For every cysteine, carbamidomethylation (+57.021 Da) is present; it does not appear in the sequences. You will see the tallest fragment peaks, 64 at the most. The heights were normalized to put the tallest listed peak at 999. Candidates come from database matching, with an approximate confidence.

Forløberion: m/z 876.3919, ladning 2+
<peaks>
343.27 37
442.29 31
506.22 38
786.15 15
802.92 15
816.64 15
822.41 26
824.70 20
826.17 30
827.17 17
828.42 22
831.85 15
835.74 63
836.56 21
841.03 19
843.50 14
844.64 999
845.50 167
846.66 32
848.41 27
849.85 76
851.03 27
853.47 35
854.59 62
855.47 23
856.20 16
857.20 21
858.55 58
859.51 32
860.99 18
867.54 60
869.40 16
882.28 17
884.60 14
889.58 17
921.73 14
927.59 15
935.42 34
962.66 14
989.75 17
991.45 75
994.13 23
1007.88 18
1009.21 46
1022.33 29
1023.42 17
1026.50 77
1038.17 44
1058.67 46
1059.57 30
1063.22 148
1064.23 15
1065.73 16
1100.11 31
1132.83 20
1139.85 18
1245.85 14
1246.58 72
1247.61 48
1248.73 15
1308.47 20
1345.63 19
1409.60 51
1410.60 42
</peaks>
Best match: SRM(ox)DGTYACSYTPVK (90%)
Calculated monoisotopic mass: 1750.7655 Da; Precursor mass error: +2.2 ppm; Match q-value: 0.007; From protein: Filamin B (FLNB, A0A5F5PVA4); Residues: 698-712; Taxon: Equus caballus; Observed mass: 1750.769 Da; Stretches of unproven order: S1-D4, G5-Y11, P13-K15
Labelled peaks:
mz,ion
343.27,y3
506.22,b4
867.54,p-H2O²⁺
1246.58,y11
1247.61,y11 13C
1308.47,b11
1409.60,b12
1410.60,b12 13C

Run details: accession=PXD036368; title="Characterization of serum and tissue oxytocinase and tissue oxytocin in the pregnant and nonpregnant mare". The analysed material came from Equus caballus. Proteolysis was carried out with trypsin. The measurements were made on Orbitrap Fusion. Fragment tolerance: 0.5 m/z.